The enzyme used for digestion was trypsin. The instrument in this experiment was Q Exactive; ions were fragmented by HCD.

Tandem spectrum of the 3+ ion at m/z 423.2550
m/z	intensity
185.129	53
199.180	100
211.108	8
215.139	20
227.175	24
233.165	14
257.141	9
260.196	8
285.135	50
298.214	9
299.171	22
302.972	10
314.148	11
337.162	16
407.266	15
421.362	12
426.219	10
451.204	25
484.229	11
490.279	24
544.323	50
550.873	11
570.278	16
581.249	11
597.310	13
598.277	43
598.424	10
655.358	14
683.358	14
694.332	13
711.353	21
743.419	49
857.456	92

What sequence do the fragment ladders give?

A neutral mass of 1266.743 Da follows from the precursor at m/z 423.2550 with charge 3+.

y ladder (C-terminus first), start = water + proton (19.018):
y2 260.196: +241.178 = a gap that fits K + L/I (order open)
y3 407.266: +147.070 = F
y4 544.323: +137.057 = H
y6 743.419: +199.096 = a gap that fits A + Q (order open)
y7 857.456: +114.037 = N
Last y ion to whole peptide (MH+): 410.29 = a gap (residues unknown)

b ladder, read from the N-terminal end, beginning with a proton (1.007):
b2 227.175: +226.168 = possibly L/I + L/I
b3 298.214: +71.039 = A

Across the two ladders, b 298.214 to the complement of y 857.456: 113.09 = L/I

These steps get as far as [gap 226.168]ALN[gap 199.096]HF[gap 241.178], leaving the gaps open. I and L are not distinguished.

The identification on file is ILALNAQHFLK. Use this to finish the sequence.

IL weighs 226.168, for the gap of 226.168.
AQ weighs 199.096, for the gap of 199.096.
LK weighs 241.179, for the gap of 241.178.
Its calculated mass is 1266.745 Da, and the precursor gives 1266.743.

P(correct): 99%
Fragment assignments:
185.129,internal LA
199.180,a2
227.175,b2
257.141,internal HF-CO
260.196,y2
285.135,internal HF
298.214,b3
299.171,internal ALN
314.148,internal NAQ
337.162,internal AQH
407.266,y3
451.204,internal NAQH
484.229,internal AQHF
544.323,y4
655.358,y5-NH3
743.419,y6
857.456,y7